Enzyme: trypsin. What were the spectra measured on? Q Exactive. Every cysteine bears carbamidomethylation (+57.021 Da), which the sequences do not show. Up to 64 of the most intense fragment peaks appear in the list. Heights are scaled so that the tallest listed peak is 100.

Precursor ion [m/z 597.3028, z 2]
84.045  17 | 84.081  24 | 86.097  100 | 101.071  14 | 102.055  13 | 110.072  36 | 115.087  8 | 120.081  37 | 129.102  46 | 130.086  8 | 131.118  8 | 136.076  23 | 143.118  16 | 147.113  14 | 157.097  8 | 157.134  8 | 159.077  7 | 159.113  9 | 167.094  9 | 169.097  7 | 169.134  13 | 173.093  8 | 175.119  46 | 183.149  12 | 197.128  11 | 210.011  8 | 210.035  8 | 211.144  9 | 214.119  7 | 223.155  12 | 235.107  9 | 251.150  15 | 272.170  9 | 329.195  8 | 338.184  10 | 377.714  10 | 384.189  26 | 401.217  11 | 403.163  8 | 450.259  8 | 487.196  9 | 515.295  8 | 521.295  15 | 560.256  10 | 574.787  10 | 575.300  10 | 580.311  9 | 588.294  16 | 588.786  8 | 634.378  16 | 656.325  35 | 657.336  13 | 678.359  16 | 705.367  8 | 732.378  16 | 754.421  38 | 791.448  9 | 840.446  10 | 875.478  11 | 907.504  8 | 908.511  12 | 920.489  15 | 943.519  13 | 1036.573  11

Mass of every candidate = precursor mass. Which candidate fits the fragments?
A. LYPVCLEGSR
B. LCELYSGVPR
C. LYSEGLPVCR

B fits best.

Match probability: 0.99
Matched peaks:
84.045 → imm E-H2O
86.097 → imm L/I
102.055 → imm E
136.076 → imm Y
175.119 → y1
272.170 → y2
403.163 → b3
515.295 → y5
588.294 → p-H2O 2+
588.786 → p-NH3 2+
678.359 → y6
791.448 → y7
920.489 → y8